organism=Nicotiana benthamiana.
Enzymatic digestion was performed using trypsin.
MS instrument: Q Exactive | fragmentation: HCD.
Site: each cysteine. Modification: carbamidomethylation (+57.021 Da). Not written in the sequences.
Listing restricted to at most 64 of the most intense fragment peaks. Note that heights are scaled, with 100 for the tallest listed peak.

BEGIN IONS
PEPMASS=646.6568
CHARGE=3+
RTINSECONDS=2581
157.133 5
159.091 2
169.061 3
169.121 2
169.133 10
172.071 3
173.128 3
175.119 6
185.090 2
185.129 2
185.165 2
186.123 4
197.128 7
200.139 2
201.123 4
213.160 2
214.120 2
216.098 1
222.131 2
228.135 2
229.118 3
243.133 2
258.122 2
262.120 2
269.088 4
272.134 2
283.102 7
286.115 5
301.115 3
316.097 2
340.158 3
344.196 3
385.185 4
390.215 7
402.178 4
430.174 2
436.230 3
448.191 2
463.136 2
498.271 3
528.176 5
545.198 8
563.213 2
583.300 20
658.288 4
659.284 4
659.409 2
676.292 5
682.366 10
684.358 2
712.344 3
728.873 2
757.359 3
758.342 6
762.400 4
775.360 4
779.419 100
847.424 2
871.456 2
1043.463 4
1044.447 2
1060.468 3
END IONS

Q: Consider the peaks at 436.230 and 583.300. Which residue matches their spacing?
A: The peaks are 147.070 apart, matching phenylalanine (F) with residue mass 147.068.

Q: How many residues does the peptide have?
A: Residues: 17.

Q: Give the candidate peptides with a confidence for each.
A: EGNFDLVGNNVPVFFNR (0.99)

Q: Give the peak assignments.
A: 175.12 is y1 | 436.23 is y3 | 583.30 is y4 | 682.37 is y5 | 779.42 is y6 | 390.22 is y6^2 | 301.12 is b3 | 563.21 is b5 | 676.29 is b6 | 775.36 is b7 | 1060.47 is b10 | 272.13 is y2-17 | 762.40 is y6-17 | 169.06 is b2-18 | 283.10 is b3-18 | 430.17 is b4-18 | 545.20 is b5-18 | 658.29 is b6-18 | 757.36 is b7-18 | 758.34 is b7-17 | 169.13 is int VP-28 | 172.07 is int GN | 185.17 is int LV-28 | 186.12 is int NV-28 | 197.13 is int VP | 201.12 is int DL-28 | 213.16 is int LV | 214.12 is int NV | 229.12 is int DL | 262.12 is int NF | 286.12 is int GNN | 344.20 is int PVF | 385.19 is int VGNN

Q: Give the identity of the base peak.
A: m/z 779.419 is y6: the last 6 residues (PVFFNR), charge 1+.

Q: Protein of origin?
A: Catalase isozyme 1 (CAT-1, P49319, Nicotiana tabacum), residues 130 to 146 (not unique: other genes encoding it, 3).

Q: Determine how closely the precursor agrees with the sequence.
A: Calc. m/z 646.6550, error +2.8 ppm.